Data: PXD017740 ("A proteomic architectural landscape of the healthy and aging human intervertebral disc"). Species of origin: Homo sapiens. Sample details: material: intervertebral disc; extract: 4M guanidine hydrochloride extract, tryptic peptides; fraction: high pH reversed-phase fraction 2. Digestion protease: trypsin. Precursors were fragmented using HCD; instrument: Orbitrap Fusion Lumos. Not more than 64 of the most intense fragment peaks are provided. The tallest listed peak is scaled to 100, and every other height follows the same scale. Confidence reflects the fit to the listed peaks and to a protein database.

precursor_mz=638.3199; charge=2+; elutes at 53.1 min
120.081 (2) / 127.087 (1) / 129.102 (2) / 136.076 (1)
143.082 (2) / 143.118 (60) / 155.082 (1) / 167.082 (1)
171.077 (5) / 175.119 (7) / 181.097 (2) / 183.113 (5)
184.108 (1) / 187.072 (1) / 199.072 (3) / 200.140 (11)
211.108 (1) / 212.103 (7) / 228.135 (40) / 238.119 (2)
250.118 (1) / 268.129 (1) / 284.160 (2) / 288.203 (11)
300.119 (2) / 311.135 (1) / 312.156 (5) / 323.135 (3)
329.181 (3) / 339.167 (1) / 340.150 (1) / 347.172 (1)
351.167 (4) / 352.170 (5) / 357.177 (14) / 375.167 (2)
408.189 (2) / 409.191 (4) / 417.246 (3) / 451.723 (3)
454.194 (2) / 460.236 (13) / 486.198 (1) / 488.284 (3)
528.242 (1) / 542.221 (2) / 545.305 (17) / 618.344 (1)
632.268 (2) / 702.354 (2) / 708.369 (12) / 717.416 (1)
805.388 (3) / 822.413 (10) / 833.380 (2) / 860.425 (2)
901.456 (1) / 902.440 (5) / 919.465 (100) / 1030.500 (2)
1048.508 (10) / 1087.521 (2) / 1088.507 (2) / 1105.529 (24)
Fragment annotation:
- 175.119: y1
- 288.203: y2
- 417.246: y3
- 488.284: y4
- 545.305: y5
- 708.369: y6
- 822.413: y7
- 919.465: y8
- 460.236: y8^2+
- 1048.508: y9
- 1105.529: y10
- 228.135: b2
- 357.177: b3
- 805.388: y7-17
- 901.456: y8-18
- 902.440: y8-17
- 451.723: y8-17^2+
- 1030.500: y9-18
- 1087.521: y10-18
- 1088.507: y10-17
- 339.167: b3-18
- 143.118: a1
- 200.140: a2
- 329.181: a3
- 184.108: internal-PN-28
- 187.072: internal-GE
- 212.103: internal-PN
- 375.167: internal-PNY
- 632.268: internal-PNYGAE
- 136.076: Imm-Y
Rank 1: [Carbamidomethyl]-LGEPNYGAEIR - 0.70
Observed mass: 1274.625 Da